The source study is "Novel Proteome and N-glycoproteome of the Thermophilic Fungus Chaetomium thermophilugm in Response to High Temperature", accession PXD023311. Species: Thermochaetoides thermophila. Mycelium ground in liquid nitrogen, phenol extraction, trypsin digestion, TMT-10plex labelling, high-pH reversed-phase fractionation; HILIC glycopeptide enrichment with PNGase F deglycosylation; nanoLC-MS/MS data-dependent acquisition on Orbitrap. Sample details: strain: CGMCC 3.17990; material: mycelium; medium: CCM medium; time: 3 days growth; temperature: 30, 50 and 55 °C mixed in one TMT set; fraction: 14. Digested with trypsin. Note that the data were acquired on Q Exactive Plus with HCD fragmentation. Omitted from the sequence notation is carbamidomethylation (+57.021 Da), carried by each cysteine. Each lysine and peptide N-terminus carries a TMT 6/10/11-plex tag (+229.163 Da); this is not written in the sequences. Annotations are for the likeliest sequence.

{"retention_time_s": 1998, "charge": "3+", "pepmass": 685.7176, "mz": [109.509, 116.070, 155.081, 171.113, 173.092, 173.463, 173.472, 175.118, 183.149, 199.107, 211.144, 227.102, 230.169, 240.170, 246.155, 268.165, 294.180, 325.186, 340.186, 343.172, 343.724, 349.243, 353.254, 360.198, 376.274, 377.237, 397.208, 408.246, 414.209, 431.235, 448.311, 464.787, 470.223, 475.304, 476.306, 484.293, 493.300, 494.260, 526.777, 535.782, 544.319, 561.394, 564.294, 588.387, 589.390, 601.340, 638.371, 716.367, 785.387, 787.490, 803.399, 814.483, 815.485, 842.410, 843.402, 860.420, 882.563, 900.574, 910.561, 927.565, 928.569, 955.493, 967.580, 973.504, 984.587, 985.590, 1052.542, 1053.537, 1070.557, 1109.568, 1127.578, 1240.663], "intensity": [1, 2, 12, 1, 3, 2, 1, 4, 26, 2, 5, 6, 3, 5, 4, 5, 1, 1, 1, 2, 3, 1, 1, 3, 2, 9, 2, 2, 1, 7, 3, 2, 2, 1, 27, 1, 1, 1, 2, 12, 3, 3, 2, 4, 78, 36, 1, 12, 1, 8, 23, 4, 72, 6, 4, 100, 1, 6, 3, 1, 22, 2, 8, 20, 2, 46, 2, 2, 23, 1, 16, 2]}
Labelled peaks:
175.118  y1 +R
246.155  y2 +A
360.198  y3 +N
431.235  y4 +A
544.319  y5 +L
601.340  y6 +G
716.367  y7 +N(deam)
803.399  y8 +S
860.420  y9 +G
973.504  y10 +I
1070.557  y11 +P
535.782  y11++
1127.578  y12 +G
564.294  y12++
1240.663  y13 +L
377.237  b1 +F
476.306  b2 +V
589.390  b3 +L
815.485  b5 +PE
928.569  b6 +L
985.590  b7 +G
343.172  y3-NH3
414.209  y4-NH3
785.387  y8-H2O
842.410  y9-H2O
843.402  y9-NH3
955.493  y10-H2O
1052.542  y11-H2O
1053.537  y11-NH3
526.777  y11-H2O++
1109.568  y12-H2O
910.561  b6-H2O
967.580  b7-H2O
349.243  a1
448.311  a2
561.394  a3
787.490  a5
900.574  a6
155.081  internal GP
171.113  internal LG
183.149  internal LP-CO
199.107  internal PE-CO
211.144  internal LP
227.102  internal PE
268.165  internal LGP
325.186  internal GPIG
340.186  internal LPE
397.208  internal PELG
470.223  internal PIGSN(deam)
494.260  internal PELGP
230.169  whole tag
Putative peptide: FVLPELGPIGSN(deam)GLANAR (prob. 99%)
Modified residues: deamidation on N12
Chemical formula: C90[13C]4H152N23[15N]O27
Error: -2.6 ppm
Explained intensity: 94%
Residues whose order the peaks leave open: P4-E5